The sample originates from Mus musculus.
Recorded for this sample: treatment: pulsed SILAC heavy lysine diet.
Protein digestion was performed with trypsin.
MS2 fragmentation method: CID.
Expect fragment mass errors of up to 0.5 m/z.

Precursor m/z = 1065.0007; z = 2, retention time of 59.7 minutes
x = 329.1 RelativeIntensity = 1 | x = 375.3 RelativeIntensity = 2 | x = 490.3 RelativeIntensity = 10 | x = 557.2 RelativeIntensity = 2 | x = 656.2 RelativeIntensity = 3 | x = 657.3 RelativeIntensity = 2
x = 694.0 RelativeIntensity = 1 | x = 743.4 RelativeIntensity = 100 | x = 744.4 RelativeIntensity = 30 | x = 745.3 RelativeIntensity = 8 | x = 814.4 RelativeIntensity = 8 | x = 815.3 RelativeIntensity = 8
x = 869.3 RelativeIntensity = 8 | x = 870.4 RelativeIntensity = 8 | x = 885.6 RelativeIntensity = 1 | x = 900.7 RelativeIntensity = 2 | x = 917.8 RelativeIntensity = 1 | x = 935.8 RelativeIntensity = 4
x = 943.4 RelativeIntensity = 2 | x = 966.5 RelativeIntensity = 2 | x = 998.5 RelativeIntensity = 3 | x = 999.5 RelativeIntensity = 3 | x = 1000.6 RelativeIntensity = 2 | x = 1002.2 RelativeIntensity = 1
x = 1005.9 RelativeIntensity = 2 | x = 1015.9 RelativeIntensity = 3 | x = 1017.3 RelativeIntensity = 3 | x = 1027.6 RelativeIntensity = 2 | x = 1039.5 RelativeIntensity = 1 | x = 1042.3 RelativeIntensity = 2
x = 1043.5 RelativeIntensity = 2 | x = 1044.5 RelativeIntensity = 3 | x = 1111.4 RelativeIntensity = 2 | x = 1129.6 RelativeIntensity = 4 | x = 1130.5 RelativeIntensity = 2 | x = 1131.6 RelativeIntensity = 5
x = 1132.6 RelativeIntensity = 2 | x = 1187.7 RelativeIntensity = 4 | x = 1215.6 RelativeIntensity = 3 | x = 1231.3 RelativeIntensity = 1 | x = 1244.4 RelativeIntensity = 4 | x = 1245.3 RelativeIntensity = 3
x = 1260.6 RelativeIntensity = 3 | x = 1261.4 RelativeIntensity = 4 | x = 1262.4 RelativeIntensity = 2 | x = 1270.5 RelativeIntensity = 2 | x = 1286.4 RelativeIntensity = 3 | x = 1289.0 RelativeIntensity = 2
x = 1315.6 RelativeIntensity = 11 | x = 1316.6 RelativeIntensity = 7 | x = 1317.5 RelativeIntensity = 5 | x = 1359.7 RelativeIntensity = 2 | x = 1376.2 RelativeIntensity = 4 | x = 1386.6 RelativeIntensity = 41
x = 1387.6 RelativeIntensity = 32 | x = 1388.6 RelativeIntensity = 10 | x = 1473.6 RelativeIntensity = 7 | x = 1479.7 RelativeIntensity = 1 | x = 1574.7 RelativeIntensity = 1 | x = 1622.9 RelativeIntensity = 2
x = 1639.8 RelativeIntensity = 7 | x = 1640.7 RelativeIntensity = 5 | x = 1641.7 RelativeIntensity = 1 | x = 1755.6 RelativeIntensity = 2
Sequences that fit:
  [+43.0058]-GQVGGDVNVEMDAAPGVDLSR	good
Mods: carbamylation on the N-terminus | Mass error: +0.6 ppm | Intensity explained: 73% | Cleavages seen: 10 of 20 | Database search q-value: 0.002 | Measured neutral mass: 2127.987 Da | Residues whose order the peaks leave open: G1-V7, P15-V17, L19-R21
Interpreted peaks: 743.4 y(7), 1386.6 b(14), 1387.6 b(14) 13C, 744.4 y(7) 13C, 1315.6 b(13), 490.3 y(4), 869.3 b(9), 814.4 y(8), 1639.8 b(17), 1316.6 b(13) 13C, 1473.6 y(14), 1131.6 y(11), 1640.7 b(17) 13C, 1244.4 b(12), 1129.6 b(11), 656.2 b(7), 1245.3 b(12) 13C, 998.5 b(10), 1260.6 y(12), 1132.6 y(11) 13C, 1359.7 y(13), 1622.9 b(17)-NH3, 1130.5 b(11) 13C, 657.3 b(7) 13C, 375.3 y(3)